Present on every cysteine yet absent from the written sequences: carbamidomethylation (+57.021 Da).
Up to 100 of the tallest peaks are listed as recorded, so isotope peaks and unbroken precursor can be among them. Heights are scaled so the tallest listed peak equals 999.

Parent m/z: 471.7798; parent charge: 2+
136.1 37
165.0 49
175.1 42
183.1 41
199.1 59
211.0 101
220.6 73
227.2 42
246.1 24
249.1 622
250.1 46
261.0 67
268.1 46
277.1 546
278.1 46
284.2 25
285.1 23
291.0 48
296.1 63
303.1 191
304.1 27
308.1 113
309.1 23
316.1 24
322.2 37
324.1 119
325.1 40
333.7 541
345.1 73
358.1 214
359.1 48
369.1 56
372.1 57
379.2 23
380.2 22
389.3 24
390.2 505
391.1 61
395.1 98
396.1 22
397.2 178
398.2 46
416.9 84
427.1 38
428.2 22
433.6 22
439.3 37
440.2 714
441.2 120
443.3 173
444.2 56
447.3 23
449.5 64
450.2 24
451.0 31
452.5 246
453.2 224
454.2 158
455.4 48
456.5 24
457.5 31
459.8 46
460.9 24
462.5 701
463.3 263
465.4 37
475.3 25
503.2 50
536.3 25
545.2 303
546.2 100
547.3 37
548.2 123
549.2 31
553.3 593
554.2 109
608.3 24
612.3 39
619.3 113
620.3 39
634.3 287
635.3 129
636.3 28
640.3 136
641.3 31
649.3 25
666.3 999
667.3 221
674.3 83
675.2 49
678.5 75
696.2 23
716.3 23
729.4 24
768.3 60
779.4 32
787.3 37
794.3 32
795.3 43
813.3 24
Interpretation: YLLIHQR
Posterior probability: 60%
Lower-ranked matches: YLIIHQR 35%
I/L variants: identical fragment masses.
Annotated peaks, taking the likeliest candidate: y1 = 175.1, a2 = 249.1, b2 = 277.1, y2 = 303.1, y5^2 = 333.7, b3-H2O = 372.1, b3 = 390.2, b3 isotope = 391.1, y3 = 440.2, y3 isotope = 441.2, precursor-H2O^2 = 462.5, b4 = 503.2, y4-NH3 = 536.3, y4 = 553.3, y4 isotope = 554.2, b5 = 640.3, b5 isotope = 641.3, y5-NH3 = 649.3, y5 = 666.3, y5 isotope = 667.3, b6 = 768.3, y6 = 779.4

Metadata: Sample details: run type: standard; material: synthetic tryptic peptide pool. MS2 spectra: CID, acquired on Orbitrap Fusion ETD. Fragment tolerance: 0.5 m/z. The peptides are synthetic standards.